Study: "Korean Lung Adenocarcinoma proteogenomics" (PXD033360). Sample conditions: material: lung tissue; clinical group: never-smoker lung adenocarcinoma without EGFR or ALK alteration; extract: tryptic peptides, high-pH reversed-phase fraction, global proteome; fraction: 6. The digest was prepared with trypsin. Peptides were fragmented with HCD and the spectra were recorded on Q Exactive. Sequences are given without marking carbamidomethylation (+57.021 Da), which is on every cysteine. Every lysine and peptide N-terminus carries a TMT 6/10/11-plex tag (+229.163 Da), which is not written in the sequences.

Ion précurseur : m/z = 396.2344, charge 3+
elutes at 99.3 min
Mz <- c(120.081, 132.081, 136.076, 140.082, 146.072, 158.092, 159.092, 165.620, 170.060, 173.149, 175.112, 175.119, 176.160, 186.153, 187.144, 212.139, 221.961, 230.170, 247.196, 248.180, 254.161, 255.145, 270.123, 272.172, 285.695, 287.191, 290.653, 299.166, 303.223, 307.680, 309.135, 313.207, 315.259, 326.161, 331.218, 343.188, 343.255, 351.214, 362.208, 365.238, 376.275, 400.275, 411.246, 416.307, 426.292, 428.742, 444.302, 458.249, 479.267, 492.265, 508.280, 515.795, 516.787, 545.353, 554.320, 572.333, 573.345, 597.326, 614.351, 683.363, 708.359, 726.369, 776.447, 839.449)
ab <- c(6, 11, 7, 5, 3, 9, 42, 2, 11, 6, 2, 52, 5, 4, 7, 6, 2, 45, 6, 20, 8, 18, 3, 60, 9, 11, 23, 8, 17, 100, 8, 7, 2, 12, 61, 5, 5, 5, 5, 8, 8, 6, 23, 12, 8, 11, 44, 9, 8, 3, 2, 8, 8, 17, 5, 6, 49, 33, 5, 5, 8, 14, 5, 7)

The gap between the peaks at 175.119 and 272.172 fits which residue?
The residue mass of proline (P) is 97.053, which matches the gap of 97.053.

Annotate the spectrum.
y1+	175.119
y2+	272.172
y4+	614.351
y4++	307.680
y6++	428.742
b1+	331.218
b2+	444.302
b3+	573.345
y1-NH3+	158.092
y2-H2O+	254.161
y2-NH3+	255.145
y3-NH3+	411.246
y4-NH3+	597.326
y4-NH3++	299.166
y5-NH3+	726.369
y6-NH3+	839.449
b2-H2O+	426.292
a1+	303.223
a2+	416.307
a3+	545.353
int. WR	343.188
imm. W	159.092
tag ion	230.170

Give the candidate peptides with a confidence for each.
TLEWRPR (99%)